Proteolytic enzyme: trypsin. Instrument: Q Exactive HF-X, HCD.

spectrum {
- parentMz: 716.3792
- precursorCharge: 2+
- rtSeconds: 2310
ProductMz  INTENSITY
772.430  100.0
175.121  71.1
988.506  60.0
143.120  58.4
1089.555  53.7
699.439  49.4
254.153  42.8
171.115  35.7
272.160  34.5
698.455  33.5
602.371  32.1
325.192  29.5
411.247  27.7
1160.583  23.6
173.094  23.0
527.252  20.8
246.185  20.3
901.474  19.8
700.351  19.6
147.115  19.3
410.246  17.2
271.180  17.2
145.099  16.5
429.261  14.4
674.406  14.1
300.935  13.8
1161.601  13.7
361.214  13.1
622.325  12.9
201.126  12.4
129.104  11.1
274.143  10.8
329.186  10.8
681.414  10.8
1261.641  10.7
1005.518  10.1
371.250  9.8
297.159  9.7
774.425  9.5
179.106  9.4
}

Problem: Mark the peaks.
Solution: {"147.12": "y1 +K", "246.19": "y2 +V", "361.21": "y3 +D", "772.43": "y7", "901.47": "y8 +E", "988.51": "y9 +S", "1089.56": "y10 +T", "1261.64": "y12 +TA", "171.12": "b2 +GI", "129.10": "y1-H2O", "622.33": "y12-H2O++", "254.15": "b3-H2O", "325.19": "b4-H2O", "143.12": "a2", "145.10": "int TA-CO", "173.09": "int TA", "201.13": "int SL", "274.14": "int TAT", "527.25": "int PNSLD"}

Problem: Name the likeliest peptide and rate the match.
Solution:
1. GITATSEPNSLDVK (prob. 99%)

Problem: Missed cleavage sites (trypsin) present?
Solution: The peptide contains none.

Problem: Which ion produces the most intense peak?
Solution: Peak at m/z 772.430, assigned y7: the last 7 residues (PNSLDVK), charge 1+.